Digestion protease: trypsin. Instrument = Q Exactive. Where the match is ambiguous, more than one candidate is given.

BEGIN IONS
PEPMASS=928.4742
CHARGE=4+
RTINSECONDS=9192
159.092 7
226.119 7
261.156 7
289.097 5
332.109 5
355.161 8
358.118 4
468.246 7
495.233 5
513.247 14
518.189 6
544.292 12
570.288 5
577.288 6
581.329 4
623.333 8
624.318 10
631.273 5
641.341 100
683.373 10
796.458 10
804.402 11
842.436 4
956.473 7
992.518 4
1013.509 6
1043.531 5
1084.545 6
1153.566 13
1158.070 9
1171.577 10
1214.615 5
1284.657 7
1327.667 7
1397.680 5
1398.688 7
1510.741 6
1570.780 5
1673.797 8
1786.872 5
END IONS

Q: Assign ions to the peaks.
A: 261.156 is y2, 544.292 is y4, 641.341 is y5, 804.402 is y6, 1327.667 is y10, 1398.688 is y11, 1570.780 is y13, 842.436 is y14²⁺, 570.288 is b5, 683.373 is b6, 796.458 is b7, 1013.509 is b9, 1084.545 is b10, 1171.577 is b11, 1284.657 is b12, 1397.680 is b25²⁺, 624.318 is y5-NH3, 1153.566 is b11-H2O, 577.288 is b11-H2O²⁺, 226.119 is PQ internal, 289.097 is C(cam)GA internal, 332.109 is SDE internal, 355.161 is PQE internal, 468.246 is PQEL internal, 495.233 is PPWN internal, 518.189 is SDEW internal, 581.329 is PQELL internal, 159.092 is immonium W

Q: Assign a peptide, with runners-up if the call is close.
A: KSPQELLC(cam)GASLISDEWILTAAHC(cam)ILYPPWNK
How sure: 0.99
Alternative assignments: none close

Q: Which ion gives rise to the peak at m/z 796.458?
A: Identity of m/z 796.458: b7 - the first 7 residues (KSPQELL), charge 1+.

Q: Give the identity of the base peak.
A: Peak at m/z 641.341, assigned y5: the last 5 residues (PPWNK), charge 1+.

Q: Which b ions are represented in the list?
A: b5, b6, b7, b9, b10, b11, b12 and b25.

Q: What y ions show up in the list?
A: y2, y4, y5, y6, y10, y11, y13 and y14.